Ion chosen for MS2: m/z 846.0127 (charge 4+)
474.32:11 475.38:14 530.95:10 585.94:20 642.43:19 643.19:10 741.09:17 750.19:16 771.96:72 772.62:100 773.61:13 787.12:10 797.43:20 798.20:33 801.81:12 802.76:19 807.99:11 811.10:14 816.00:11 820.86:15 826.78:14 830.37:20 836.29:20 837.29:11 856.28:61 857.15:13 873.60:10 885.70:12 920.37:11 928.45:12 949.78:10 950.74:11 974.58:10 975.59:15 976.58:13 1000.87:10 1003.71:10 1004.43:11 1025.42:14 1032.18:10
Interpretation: [TMTpro]-AVPPSTTVLLQSLVQPPPVSPVVLIQGAIR - about even
Precursor neutral mass: 3380.022 Da
Assigned peaks: y15(2+) = 771.96, y16(2+) = 836.29, y17(2+) = 885.70, b2 = 475.38, b14(2+) = 856.28, b15(2+) = 920.37

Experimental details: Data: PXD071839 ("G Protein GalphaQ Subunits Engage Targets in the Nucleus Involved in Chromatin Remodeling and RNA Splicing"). Sample from Homo sapiens. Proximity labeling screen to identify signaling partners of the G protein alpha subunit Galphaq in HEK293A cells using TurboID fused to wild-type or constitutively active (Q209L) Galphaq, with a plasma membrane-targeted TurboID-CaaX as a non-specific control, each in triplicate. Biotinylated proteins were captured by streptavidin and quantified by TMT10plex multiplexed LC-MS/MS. Experimental condition: strain: HEK293A; material: cells; extract: streptavidin pulldown of biotinylated proteins; multiplexed conditions: Galphaq(Q209L)-TurboID, Galphaq(wild type)-TurboID, TurboID-CaaX control. Protease: trypsin. For these measurements the instrument was Orbitrap Fusion and fragmentation was done by CID. Fragment m/z values are accurate only to about 0.5.